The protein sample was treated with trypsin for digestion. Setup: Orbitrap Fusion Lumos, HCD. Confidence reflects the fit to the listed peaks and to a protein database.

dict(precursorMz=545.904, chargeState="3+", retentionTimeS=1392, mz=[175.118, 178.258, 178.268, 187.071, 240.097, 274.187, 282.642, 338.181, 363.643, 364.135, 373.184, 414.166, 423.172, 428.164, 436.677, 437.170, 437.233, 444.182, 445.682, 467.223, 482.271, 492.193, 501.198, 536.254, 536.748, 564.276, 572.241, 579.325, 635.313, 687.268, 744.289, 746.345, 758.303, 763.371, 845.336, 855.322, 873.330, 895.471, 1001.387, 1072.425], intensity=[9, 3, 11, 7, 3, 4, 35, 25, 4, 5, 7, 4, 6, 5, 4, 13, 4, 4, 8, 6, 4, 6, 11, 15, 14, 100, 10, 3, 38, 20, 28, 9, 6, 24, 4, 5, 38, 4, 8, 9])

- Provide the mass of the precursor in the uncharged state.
  (m/z − 1.00728) × 3 = 1634.690 Da.

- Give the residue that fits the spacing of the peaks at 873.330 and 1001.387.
  Delta = 128.057; match: glutamine (Q) (residue mass 128.059).

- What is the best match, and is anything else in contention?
  N[Deamidated]GRDQDGEQAPEYR - 98%

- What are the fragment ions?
  175.118 [y1], 338.181 [y2], 467.223 [y3], 564.276 [y4], 282.642 [y4++], 635.313 [y5], 763.371 [y6], 444.182 [b4], 572.241 [b5], 687.268 [b6], 744.289 [b7], 873.330 [b8], 437.170 [b8++], 1001.387 [b9], 501.198 [b9++], 1072.425 [b10], 746.345 [y6-NH3], 373.184 [y6-H2O++], 363.643 [b7-H2O++], 364.135 [b7-NH3++], 855.322 [b8-H2O], 428.164 [b8-H2O++], 492.193 [b9-H2O++], 845.336 [a8], 187.071 [internal GE]

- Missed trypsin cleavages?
  Missed cleavages: 1; C-terminal to R3.